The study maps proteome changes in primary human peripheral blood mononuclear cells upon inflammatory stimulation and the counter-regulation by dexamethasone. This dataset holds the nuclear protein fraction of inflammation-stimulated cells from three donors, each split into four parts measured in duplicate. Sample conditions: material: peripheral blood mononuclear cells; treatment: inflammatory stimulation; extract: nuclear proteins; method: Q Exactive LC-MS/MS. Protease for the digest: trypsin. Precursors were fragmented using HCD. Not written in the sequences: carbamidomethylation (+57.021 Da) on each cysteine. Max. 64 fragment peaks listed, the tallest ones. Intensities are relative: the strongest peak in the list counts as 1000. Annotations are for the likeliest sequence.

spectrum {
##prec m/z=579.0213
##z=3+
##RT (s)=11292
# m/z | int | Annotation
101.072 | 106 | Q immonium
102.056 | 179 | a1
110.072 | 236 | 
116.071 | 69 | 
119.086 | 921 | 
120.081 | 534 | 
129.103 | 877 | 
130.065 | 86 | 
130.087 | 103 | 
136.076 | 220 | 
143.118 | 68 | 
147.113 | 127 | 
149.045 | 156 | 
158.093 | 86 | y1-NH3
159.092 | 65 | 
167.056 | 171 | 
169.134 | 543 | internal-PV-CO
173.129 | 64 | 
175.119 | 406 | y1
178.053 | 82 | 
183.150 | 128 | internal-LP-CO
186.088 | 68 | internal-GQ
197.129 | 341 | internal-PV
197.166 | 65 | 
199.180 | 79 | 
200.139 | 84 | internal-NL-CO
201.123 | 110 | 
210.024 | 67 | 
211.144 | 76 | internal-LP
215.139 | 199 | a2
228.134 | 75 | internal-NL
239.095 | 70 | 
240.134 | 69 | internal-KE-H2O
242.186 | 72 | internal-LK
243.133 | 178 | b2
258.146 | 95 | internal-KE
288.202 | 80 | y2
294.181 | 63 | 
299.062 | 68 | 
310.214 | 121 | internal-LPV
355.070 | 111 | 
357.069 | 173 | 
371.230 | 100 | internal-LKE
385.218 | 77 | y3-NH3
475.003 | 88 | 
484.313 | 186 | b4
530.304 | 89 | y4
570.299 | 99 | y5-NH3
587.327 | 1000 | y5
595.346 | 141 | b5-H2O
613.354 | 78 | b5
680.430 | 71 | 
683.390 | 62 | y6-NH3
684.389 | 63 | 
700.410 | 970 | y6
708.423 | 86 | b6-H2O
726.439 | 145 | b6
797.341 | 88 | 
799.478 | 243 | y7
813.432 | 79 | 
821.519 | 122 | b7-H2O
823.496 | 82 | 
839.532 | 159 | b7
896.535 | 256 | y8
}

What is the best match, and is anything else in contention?
ELLKELLPVIGQNLR
Reliability: 99%

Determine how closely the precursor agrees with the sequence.
The calculated m/z comes out at 579.0207, for an error of +1.0 ppm.